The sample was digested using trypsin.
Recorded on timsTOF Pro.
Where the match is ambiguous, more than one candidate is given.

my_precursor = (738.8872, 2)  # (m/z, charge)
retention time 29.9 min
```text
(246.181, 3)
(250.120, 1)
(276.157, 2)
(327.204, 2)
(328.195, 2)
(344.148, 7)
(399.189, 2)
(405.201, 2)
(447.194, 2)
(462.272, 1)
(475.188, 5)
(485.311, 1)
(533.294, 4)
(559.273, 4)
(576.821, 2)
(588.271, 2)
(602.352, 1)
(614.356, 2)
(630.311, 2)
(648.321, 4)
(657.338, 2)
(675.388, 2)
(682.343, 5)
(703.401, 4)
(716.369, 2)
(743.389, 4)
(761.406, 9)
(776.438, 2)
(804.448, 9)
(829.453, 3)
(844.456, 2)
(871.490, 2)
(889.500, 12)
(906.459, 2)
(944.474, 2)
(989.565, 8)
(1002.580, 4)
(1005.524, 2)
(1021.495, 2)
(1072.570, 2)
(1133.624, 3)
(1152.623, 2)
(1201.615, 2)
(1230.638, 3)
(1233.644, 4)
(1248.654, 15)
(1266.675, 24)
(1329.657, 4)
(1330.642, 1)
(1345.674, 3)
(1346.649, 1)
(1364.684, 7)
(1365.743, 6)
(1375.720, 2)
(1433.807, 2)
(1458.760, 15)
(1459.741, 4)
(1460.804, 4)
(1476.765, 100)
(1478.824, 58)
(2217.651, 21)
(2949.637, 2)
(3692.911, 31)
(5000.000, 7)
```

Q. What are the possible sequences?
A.
#1 IDDMIKLDKEEK, probability 99%

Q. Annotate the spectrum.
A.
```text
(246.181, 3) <?>
(250.120, 1) <?>
(276.157, 2) <y2>
(327.204, 2) <?>
(328.195, 2) <?>
(344.148, 7) <b3>
(399.189, 2) <?>
(405.201, 2) <y3>
(447.194, 2) <a4>
(462.272, 1) <?>
(475.188, 5) <b4>
(485.311, 1) <KLDK internal>
(533.294, 4) <y4>
(559.273, 4) <?>
(576.821, 2) <?>
(588.271, 2) <b5>
(602.352, 1) <?>
(614.356, 2) <?>
(630.311, 2) <y5-H2O>
(648.321, 4) <y5>
(657.338, 2) <?>
(675.388, 2) <?>
(682.343, 5) <y11++>
(703.401, 4) <?>
(716.369, 2) <b6>
(743.389, 4) <y6-H2O>
(761.406, 9) <y6>
(776.438, 2) <?>
(804.448, 9) <?>
(829.453, 3) <b7>
(844.456, 2) <?>
(871.490, 2) <y7-H2O>
(889.500, 12) <y7>
(906.459, 2) <?>
(944.474, 2) <b8>
(989.565, 8) <?>
(1002.580, 4) <y8>
(1005.524, 2) <?>
(1021.495, 2) <?>
(1072.570, 2) <b9>
(1133.624, 3) <y9>
(1152.623, 2) <?>
(1201.615, 2) <b10>
(1230.638, 3) <y10-H2O>
(1233.644, 4) <?>
(1248.654, 15) <y10>
(1266.675, 24) <?>
(1329.657, 4) <?>
(1330.642, 1) <b11>
(1345.674, 3) <y11-H2O>
(1346.649, 1) <y11-NH3>
(1364.684, 7) <?>
(1365.743, 6) <?>
(1375.720, 2) <?>
(1433.807, 2) <?>
(1458.760, 15) <?>
(1459.741, 4) <?>
(1460.804, 4) <?>
(1476.765, 100) <prec>
(1478.824, 58) <?>
(2217.651, 21) <?>
(2949.637, 2) <?>
(3692.911, 31) <?>
(5000.000, 7) <?>
```

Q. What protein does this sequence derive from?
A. T-complex protein 1 subunit alpha (EDS130_LOCUS22878, A0A814T2I4, Adineta ricciae), residues 553 to 564 (not unique: other genes encoding it, 13).

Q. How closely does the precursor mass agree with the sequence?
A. We calculate m/z 738.8843, so the error is +3.9 ppm.

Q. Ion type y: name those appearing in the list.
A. y2, y3, y4, y5, y6, y7, y8, y9, y10 and y11.

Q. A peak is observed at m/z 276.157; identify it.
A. m/z 276.157 is labelled y2, which refers to the last 2 residues (EK), charge 1+.